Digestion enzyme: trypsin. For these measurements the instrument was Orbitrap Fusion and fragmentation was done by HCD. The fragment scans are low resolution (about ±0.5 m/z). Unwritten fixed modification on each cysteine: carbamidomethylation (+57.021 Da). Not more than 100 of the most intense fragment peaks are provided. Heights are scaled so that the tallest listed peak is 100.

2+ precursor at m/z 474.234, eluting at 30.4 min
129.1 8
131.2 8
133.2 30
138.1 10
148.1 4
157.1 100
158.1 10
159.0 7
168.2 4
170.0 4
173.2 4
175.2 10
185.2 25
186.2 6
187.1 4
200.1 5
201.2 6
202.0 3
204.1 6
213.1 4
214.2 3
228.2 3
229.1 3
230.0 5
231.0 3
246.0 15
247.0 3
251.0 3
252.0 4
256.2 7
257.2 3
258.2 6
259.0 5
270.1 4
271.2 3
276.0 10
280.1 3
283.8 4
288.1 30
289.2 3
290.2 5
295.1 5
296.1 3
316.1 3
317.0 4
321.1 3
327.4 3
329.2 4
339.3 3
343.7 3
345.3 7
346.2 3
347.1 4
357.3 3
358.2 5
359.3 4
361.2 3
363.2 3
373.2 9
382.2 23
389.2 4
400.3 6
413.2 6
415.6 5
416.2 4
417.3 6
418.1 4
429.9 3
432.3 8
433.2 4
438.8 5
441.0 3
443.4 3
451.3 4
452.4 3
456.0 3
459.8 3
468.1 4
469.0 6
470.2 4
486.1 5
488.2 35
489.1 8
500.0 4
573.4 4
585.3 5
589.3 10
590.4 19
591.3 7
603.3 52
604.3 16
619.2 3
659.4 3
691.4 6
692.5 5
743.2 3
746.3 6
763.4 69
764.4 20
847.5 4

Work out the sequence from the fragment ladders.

The precursor is at m/z 474.234, its charge is 2+, and its neutral mass is 946.453 Da.

In the y series, reading runs from the C-terminus and begins at water plus a proton (19.018):
y1 175.2: +156.2 = R
y2 288.1: +112.9 = L/I
y3 417.3: +129.2 = E
y4 488.2: +70.9 = A
y5 603.3: +115.1 = D
y6 763.4: +160.1 = C(+57.02)
The last y ion falls 184.1 short of MH+, which corresponds to a gap (could be A + L/I, or P + S, in either order)

Sequence with mass gaps: {184.1}CDAELR. L stands for leucine or isoleucine, which have the same mass.

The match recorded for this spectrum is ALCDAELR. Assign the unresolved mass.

184.1 Da is AL, whose residues add up to 184.121.
Its calculated mass is 946.454 Da, and the precursor gives 946.453.

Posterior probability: 0.99
Annotated peaks: a2+ or y1-H2O+ at 157.1 | y1+ at 175.2 | b2+ at 185.2 | y2+ at 288.1 | y6-H2O++ at 373.2 | y6++ at 382.2 | y3+ at 417.3 | y4+ at 488.2 | y4+ M+1 at 489.1 | y5+ at 603.3 | y5+ M+1 at 604.3 | y6+ at 763.4 | y6+ M+1 at 764.4